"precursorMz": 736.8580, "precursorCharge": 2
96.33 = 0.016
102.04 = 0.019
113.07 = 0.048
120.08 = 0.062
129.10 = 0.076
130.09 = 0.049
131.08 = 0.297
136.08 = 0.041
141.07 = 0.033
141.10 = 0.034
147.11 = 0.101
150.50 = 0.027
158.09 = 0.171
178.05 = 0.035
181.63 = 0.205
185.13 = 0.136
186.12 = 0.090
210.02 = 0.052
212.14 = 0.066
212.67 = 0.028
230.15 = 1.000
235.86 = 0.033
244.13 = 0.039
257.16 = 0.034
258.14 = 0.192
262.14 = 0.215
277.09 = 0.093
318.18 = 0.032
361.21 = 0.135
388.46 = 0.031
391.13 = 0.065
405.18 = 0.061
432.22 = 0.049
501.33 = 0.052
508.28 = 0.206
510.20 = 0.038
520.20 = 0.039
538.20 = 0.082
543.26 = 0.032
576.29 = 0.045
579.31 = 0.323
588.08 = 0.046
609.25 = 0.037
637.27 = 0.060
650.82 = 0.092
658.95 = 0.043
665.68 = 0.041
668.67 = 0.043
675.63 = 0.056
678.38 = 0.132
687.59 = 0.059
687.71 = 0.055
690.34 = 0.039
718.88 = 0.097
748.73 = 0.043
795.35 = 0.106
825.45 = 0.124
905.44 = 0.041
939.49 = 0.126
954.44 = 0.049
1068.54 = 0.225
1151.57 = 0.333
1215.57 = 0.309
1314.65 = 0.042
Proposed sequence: (cam)-TVM(ox)ENFVAFVDK - 0.80; something else - 0.20
Peak assignments: F immonium = 120.08; y1-18 = 129.10; y1-17 = 130.09; a1 = 131.08; y1 = 147.11; a2 = 230.15; y2-18 = 244.13; b2 = 258.14; y2 = 262.14; int(M(ox)E) = 277.09; int(FVA) = 318.18; y3 = 361.21; int(M(ox)EN) = 391.13; b3 = 405.18; int(NFVA) = 432.22; y4 = 508.28; int(M(ox)ENF) = 538.20; y5 = 579.31; y6 = 678.38; y7 = 825.45; y8 = 939.49; y9 = 1068.54; y10-64 = 1151.57; y10 = 1215.57; y11 = 1314.65

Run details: The biological source of the sample is Mus musculus. The sample: material: keratinocytes; genotype: Cre-inducible TurboID-MAP3K1 transgenic. Protein digestion was performed with trypsin. Precursors were fragmented using HCD; instrument: Orbitrap Eclipse.